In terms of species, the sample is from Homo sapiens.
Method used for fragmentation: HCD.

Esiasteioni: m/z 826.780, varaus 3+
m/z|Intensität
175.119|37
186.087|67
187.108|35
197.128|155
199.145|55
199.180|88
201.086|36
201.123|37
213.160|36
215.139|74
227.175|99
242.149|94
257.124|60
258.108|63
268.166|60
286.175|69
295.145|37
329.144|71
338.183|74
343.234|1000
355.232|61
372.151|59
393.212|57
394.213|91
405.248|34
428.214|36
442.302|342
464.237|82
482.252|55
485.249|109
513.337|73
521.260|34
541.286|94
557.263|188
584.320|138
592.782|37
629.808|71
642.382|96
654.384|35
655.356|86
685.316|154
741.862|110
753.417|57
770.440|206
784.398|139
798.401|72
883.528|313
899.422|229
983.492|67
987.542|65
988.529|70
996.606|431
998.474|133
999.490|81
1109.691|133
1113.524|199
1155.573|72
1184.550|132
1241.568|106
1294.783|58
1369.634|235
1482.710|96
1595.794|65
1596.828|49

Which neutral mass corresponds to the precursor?
In daltons, 2477.318, from (m/z − 1.00728) × 3.

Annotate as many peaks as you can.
{"186.087": "int. GQ", "197.128": "int. VP", "199.180": "int. II-CO", "201.086": "int. AE", "201.123": "b2", "227.175": "int. II", "242.149": "int. QI", "257.124": "int. AGQ", "258.108": "int. QE", "268.166": "int. AVP", "329.144": "int. QEA", "338.183": "b3", "343.234": "y3", "355.232": "int. QII", "372.151": "int. DAGQ", "428.214": "int. QEAV", "442.302": "y4", "485.249": "b4", "513.337": "y5", "557.263": "b10++", "584.320": "b5", "592.782": "b11++", "642.382": "y6", "655.356": "b6", "685.316": "b13++", "741.862": "b14++", "753.417": "y7-NH3", "770.440": "y7", "784.398": "b7", "798.401": "b15++", "883.528": "y8", "899.422": "b8", "983.492": "b18++", "988.529": "y19-H2O++", "996.606": "y9", "1109.691": "y10", "1113.524": "b10", "1184.550": "b11", "1241.568": "b12", "1294.783": "y12", "1369.634": "b13", "1482.710": "b14", "1595.794": "b15"}

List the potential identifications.
TVHFVAEDVDAGQIILQEAVPVK, probability 99%

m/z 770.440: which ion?
Ion y7 is the peak at m/z 770.440: the last 7 residues (QEAVPVK), charge 1+.

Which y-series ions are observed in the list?
y3, y4, y5, y6, y7, y8, y9, y10 and y12.

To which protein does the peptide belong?
Trifunctional purine biosynthetic protein adenosine-3 (GART, P22102), residues 942 to 964.